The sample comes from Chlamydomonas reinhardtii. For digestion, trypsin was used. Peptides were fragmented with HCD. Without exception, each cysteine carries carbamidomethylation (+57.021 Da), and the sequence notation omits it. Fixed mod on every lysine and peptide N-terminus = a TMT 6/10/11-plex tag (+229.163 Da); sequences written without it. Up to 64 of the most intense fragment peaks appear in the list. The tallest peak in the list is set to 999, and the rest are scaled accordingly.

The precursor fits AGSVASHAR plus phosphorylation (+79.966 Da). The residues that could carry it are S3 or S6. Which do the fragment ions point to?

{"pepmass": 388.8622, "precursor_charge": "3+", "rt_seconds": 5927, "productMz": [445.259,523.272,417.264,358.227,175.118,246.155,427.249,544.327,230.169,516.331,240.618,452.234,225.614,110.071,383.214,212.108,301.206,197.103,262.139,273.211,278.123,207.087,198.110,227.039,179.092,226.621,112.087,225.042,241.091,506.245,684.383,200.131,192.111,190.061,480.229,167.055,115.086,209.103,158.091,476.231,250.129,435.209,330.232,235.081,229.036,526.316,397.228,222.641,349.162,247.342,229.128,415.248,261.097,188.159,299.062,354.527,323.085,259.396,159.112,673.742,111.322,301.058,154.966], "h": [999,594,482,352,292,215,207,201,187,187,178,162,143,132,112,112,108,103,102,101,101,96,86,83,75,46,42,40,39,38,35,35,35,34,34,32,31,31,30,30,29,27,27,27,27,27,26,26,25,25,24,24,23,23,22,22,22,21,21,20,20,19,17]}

S6 is the site: AGSVAS(+79.97)HAR. Ion(s) b3 at 445.259 and b4 at 544.327: match for S6, no match for S3.

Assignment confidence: confident
Ions assigned: 445.26 (b3), 523.27 (y5-98), 417.26 (a3), 358.23 (b2), 175.12 (y1), 246.16 (y2), 427.25 (b3-18), 544.33 (b4), 230.17 (tag ion), 516.33 (a4), 452.23 (y4-98), 110.07 (immonium H), 383.21 (y3), 301.21 (b1), 262.14 (y5-98(2+)), 273.21 (a1), 226.62 (y4-98(2+)), 112.09 (immonium R-17), 684.38 (b6-98), 192.11 (y3(2+)), 209.10 (int(HA)), 158.09 (y1-17), 330.23 (a2), 526.32 (b4-18), 229.13 (y2-17)